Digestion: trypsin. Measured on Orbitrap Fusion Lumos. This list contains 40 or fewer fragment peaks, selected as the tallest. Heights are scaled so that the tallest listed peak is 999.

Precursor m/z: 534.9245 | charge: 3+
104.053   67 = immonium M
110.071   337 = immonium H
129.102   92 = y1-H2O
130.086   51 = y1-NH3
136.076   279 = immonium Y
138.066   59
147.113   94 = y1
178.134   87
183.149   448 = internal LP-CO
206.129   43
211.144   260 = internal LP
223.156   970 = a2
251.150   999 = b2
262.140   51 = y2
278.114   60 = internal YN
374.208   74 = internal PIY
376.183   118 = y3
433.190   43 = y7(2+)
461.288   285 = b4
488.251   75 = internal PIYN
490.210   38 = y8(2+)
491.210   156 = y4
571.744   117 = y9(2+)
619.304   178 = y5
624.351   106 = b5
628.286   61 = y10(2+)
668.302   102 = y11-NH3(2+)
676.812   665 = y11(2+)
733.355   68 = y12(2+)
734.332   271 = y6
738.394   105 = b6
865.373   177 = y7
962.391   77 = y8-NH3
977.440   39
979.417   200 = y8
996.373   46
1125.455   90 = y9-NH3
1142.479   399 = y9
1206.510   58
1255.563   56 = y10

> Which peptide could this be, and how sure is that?
HLPIYNMDKDNDK
Confidence in the match: 99%
Lower-ranked matches: none

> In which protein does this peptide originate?
DUF4595 domain-containing protein (CTM59_12480, A0A2M8TI63), residues 235 to 247; the same sequence is also encoded elsewhere (other genes: 7).

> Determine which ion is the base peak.
The signal at m/z 251.150 corresponds to b2, namely the first 2 residues (HL), charge 1+.

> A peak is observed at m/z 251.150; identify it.
For m/z 251.150, the assignment is b2: the first 2 residues (HL), charge 1+.